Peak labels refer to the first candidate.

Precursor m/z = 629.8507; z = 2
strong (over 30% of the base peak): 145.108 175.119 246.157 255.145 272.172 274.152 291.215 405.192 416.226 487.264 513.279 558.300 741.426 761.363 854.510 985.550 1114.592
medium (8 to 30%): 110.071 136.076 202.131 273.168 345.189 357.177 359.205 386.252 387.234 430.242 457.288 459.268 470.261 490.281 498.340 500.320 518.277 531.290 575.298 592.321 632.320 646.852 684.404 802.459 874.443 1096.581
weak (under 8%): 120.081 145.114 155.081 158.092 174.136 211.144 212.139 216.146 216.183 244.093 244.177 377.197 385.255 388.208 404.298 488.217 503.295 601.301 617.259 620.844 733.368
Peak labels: y1 +R 175.119, y2 +P 272.172, y3 +I 385.255, y4 +I 498.340, y6 +GE 684.404, y7 +G 741.426, y8 +L 854.510, y9 +M 985.550, b1 +[iTRAQ4plex]-E 274.152, b2 +M 405.192, b3 +L 518.277, b4 +G 575.298, b5 +G 632.320, b6 +E 761.363, b7 +I 874.443, y1-NH3 158.092, y2-NH3 255.145, a1 246.157, a2 377.197, a3 490.281, a6 733.368, p-H2O(2+) 620.844, int IP 211.144, int GGE 244.093, int LGGE 357.177, cleaved tag 145.108
Hits:
  [iTRAQ4plex]-EMLGGEIIPR [99%]
PTMs: an iTRAQ 4-plex tag on the N-terminus; Elemental formula: C52[13C]3H95N14[15N]O16S; Cleavages seen: 9 of 9; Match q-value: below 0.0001; Protein's organism: Mus musculus; Precursor neutral mass: 1257.687 Da; Order taken from the database: none

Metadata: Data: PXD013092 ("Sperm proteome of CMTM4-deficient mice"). Source species: Mus musculus. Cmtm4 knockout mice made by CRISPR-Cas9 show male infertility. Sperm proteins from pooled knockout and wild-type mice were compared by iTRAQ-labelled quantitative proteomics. Sample conditions: material: sperm; itraq mix: Cmtm4 knockout and wild type. Cleavage enzyme: trypsin. Recorded on Q Exactive.